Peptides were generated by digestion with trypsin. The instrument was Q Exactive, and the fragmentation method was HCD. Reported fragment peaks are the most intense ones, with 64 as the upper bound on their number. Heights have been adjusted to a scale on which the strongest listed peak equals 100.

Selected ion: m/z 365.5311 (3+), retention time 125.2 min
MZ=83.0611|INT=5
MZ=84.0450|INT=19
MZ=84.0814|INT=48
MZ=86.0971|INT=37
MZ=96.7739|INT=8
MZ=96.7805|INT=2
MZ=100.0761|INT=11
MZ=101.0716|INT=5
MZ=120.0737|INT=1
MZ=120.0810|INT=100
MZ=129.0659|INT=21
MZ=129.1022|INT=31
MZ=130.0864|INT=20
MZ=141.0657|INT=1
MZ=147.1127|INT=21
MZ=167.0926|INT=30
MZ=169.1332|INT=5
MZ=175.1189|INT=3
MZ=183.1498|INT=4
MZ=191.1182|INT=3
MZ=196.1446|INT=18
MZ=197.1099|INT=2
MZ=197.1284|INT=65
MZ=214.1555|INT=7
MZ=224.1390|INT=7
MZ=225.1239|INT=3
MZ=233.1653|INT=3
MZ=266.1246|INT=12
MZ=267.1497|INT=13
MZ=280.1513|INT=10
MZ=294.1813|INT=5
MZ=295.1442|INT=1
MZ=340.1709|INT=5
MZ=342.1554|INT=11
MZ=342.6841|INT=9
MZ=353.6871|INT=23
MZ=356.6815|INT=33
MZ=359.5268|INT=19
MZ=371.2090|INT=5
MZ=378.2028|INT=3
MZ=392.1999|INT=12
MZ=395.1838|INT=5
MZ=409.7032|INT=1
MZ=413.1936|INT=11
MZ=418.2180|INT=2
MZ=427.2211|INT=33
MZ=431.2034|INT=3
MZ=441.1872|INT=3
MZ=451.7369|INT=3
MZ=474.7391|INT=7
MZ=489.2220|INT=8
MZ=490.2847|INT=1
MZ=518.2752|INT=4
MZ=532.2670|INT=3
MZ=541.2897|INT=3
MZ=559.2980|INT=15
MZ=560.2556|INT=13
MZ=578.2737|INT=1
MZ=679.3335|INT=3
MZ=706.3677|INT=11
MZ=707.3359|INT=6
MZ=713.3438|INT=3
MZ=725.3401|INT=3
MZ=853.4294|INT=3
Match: QIFFH(cam)AFK
Conf.: 75%
Other candidates: something unlisted (25%)
Assigned peaks: y1 147.1127, y2 294.1813, y4 559.2980, y4^2 280.1513, y5 706.3677, y5^2 353.6871, y6 853.4294, y6^2 427.2211, b7^2 474.7391, y1-H2O 129.1022, y1-NH3 130.0864, y4-H2O 541.2897, b2-H2O 224.1390, b2-NH3 225.1239, b3-H2O 371.2090, b4-H2O 518.2752, b5-NH3 713.3438, b5-H2O^2 356.6815, b6-H2O^2 392.1999, a1 101.0716, a2 214.1555, precursor-H2O^3 359.5268, int H(cam)A 266.1246, int FF-CO 267.1497, int FF 295.1442, int FH(cam) 342.1554, int FH(cam)A 413.1936, int FFH(cam) 489.2220, imm(Q-NH3) 84.0450, imm(K-NH3) 84.0814, imm(L/I) 86.0971, imm(F) 120.0810